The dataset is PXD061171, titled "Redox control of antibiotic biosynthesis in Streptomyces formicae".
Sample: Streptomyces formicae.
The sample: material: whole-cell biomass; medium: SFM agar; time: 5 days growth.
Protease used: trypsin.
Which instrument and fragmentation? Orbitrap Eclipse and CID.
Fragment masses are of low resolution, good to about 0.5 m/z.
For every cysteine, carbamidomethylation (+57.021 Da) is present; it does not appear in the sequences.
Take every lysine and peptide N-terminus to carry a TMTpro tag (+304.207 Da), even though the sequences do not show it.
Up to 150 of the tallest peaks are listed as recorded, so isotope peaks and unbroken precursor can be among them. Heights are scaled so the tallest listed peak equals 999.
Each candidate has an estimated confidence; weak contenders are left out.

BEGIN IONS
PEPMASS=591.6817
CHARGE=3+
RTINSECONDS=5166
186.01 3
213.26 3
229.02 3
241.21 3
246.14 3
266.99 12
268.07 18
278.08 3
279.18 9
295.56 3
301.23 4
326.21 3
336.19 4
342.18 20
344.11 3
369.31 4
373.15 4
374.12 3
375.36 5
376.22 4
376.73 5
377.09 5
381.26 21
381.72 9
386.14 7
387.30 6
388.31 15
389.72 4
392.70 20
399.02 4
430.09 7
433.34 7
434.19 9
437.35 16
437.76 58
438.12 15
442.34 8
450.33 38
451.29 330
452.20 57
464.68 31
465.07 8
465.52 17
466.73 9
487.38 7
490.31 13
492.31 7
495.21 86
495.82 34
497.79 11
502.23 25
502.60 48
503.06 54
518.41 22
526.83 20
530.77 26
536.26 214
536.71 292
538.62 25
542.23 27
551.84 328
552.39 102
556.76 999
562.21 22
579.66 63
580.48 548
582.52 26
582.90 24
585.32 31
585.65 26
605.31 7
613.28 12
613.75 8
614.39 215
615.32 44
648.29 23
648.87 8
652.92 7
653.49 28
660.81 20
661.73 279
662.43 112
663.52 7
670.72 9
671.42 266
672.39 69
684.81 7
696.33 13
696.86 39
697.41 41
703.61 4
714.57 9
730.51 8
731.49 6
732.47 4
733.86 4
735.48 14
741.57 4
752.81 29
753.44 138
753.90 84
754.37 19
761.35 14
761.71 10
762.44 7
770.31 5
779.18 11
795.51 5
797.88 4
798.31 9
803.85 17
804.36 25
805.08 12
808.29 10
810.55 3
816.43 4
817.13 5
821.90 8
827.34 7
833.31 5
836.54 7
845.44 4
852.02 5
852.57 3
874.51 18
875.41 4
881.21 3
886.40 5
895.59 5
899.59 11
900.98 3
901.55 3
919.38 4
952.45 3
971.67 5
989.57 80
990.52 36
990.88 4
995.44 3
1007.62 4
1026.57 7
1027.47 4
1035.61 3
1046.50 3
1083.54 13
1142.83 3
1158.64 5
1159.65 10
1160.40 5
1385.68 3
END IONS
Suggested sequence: DEVLLDIGYK
Confidence: probable
Modifications: only the fixed ones | Calculated mass: 1772.0217 Da | Share of listed intensity explained: 42% | Cleavages seen: 6 of 9 | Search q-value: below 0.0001 | Observed mass: 1772.023 Da
Labelled peaks: 437.76 (b5++) | 450.33 (y5++) | 451.29 (y1) | 452.20 (y1 M+1) | 495.21 (b6++) | 551.84 (b7++) | 580.48 (b8++) | 614.39 (y2) | 615.32 (y2 M+1) | 648.29 (b3) | 661.73 (b9++) | 671.42 (y3) | 672.39 (y3 M+1) | 989.57 (b6) | 990.52 (b6 M+1)